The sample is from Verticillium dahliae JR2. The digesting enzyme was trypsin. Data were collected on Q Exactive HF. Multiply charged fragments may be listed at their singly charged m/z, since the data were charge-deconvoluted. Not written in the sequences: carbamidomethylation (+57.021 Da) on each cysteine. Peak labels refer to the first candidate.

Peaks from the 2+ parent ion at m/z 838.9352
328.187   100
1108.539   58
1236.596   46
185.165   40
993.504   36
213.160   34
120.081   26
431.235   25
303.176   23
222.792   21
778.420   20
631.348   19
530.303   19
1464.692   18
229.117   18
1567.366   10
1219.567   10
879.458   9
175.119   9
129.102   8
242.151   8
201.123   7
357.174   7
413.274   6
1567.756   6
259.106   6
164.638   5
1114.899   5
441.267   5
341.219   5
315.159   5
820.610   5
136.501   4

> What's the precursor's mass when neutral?
Evaluating 2 × (m/z − 1.00728) gives 1675.856 Da.

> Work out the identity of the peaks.
m/z 120.08: imm F
m/z 175.12: y1
m/z 185.17: a2
m/z 201.12: internal TV
m/z 213.16: b2
m/z 229.12: internal LD
m/z 242.15: internal LQ
m/z 303.18: y3
m/z 328.19: b3
m/z 357.17: internal DLQ
m/z 413.27: a4
m/z 431.24: y4
m/z 441.27: b4
m/z 530.30: y5
m/z 631.35: y6
m/z 778.42: y7
m/z 879.46: y8
m/z 993.50: y9
m/z 1108.54: y10
m/z 1219.57: y11-NH3
m/z 1236.60: y11
m/z 1464.69: y13

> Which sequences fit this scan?
VLDLQDNTFTVQGAR
How sure: 0.99
Other candidates: none